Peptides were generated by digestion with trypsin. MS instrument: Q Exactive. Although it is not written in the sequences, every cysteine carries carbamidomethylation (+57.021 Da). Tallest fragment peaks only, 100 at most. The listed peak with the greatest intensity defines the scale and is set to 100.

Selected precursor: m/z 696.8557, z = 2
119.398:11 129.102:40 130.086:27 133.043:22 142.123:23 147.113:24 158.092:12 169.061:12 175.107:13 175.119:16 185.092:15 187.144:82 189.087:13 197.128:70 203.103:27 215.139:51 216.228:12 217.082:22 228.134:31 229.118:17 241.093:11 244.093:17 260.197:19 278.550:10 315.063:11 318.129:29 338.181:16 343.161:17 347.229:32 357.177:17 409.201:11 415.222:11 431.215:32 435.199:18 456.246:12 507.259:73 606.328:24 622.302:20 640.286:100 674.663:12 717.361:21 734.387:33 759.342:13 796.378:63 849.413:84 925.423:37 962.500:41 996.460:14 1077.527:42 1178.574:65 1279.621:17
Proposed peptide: ITTDIDQVCSIK, probability 99%
Modifications: only the fixed ones
Theoretical neutral mass: 1391.6966 Da
Error: +0.2 ppm
Matched intensity: 70%
Bond coverage: 11 of 11
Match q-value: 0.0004
Identified fragments:
| m/z | ion |
|---|---|
| 849.413 | y7 |
| 187.144 | a2 |
| 507.259 | y4 |
| 197.128 | b2-H2O |
| 1178.574 | y10 |
| 215.139 | b2 |
| 1077.527 | y9 |
| 962.500 | y8 |
| 129.102 | y1-H2O |
| 734.387 | y6 |
| 347.229 | y3 |
| 431.215 | b4 |
| 228.134 | QV internal |
| 318.129 | TTD internal |
| 203.103 | TT internal |
| 130.086 | y1-NH3 |
| 147.113 | y1 |
| 606.328 | y5 |
| 133.043 | imm C(cam) |
| 217.082 | TD internal |
| 717.361 | y6-NH3 |
| 260.197 | y2 |
| 229.118 | DI internal |
| 244.093 | DQ internal |
| 1279.621 | y11 |
| 343.161 | DQV internal |
| 357.177 | IDQ internal |
| 185.092 | TT-H2O internal |
| 189.087 | TD-CO internal |
| 175.107 | TT-CO internal |
| 456.246 | IDQV internal |